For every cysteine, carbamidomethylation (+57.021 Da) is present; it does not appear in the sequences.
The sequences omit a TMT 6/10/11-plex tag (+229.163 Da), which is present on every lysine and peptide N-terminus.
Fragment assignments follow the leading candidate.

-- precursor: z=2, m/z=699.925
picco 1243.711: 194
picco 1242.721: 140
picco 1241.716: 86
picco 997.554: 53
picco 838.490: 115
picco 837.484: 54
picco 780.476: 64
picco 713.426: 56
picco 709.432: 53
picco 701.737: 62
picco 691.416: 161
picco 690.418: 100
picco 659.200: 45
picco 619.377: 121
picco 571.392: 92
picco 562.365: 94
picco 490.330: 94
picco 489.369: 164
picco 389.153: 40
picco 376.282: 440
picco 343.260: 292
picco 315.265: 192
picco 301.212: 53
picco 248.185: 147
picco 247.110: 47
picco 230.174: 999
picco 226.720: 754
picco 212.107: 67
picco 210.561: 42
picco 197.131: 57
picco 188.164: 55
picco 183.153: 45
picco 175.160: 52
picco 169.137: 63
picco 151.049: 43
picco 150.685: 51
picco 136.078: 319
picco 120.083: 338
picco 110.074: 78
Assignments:
376.282	y1
562.365	y2
709.432	y3
780.476	y4
343.260	b1
490.330	b2
619.377	b3
690.418	b4
837.484	b5
315.265	a1
691.416	parent-17^2
120.083	imm(F)
230.174	tag ion
Best hit: LFEAFWK, 0.99
Matched intensity: 51% | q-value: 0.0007 | Residues the ladder does not order: none

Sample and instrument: Origin (species): Arabidopsis thaliana. Sample details: material: whole seedlings. Proteins were subjected to digestion with trypsin. Acquisition: HCD on Q Exactive.